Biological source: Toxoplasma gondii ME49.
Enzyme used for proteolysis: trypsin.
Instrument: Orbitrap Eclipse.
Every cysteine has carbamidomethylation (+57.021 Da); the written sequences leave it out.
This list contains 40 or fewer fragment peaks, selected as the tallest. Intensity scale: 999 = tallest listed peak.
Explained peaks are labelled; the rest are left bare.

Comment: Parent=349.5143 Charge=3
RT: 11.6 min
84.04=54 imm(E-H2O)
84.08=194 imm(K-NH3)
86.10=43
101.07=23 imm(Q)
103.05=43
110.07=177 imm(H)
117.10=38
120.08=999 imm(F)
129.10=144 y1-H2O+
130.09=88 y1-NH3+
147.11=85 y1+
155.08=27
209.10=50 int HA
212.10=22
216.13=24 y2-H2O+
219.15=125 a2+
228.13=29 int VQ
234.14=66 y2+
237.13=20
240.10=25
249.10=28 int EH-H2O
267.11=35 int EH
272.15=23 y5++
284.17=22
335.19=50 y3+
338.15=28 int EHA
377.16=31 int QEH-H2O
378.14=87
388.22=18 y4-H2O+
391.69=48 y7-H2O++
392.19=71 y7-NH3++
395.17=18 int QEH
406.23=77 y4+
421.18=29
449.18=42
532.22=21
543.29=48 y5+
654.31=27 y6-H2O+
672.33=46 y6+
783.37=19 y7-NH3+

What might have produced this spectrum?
{"FVQEHATSK": 0.99}

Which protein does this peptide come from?
protein disulfide-isomerase (TGME49_238040, S8GGD3), residues 943 to 951.

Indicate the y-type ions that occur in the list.
y1, y2, y3, y4, y5 and y6.